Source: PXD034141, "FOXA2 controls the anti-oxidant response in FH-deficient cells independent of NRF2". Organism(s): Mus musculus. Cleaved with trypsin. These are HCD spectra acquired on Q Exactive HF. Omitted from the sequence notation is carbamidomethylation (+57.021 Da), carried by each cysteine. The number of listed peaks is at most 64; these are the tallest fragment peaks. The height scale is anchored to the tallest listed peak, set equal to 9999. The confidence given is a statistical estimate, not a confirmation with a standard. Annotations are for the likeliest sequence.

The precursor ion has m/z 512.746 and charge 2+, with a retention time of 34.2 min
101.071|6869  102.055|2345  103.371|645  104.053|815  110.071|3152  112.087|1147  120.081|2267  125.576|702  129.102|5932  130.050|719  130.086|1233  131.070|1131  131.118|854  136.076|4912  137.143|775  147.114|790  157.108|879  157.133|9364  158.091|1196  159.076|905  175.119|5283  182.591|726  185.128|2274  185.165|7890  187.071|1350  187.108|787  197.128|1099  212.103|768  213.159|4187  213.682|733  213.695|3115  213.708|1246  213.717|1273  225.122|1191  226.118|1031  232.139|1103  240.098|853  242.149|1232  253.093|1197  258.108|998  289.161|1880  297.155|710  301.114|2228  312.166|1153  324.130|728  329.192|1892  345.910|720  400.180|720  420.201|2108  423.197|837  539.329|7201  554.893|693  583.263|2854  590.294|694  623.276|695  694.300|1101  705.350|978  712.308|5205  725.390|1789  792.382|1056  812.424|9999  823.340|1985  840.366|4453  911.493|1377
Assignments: {"175.119": "y1 +R", "289.161": "y2 +N", "420.201": "y3 +M", "583.263": "y4 +Y", "712.308": "y5 +E", "840.366": "y6 +Q", "185.128": "b2 +AL", "157.108": "y1-H2O", "158.091": "y1-NH3", "694.300": "y5-H2O", "823.340": "y6-NH3", "157.133": "a2", "101.071": "immonium Q", "102.055": "immonium E", "104.053": "immonium M", "112.087": "immonium R-NH3", "136.076": "immonium Y"}
Assignment: ALQEYMNR (99%)
Formula: C43H69N13O14S; Matched intensity: 40%; Cleavages seen: 6 of 7; From protein: Centrosomal protein CCDC61 (Ccdc61, Q3UJV1); Residues: 499-506; Species: Mus musculus; Measured neutral mass: 1023.477 Da; Stretches of unproven order: A1-L2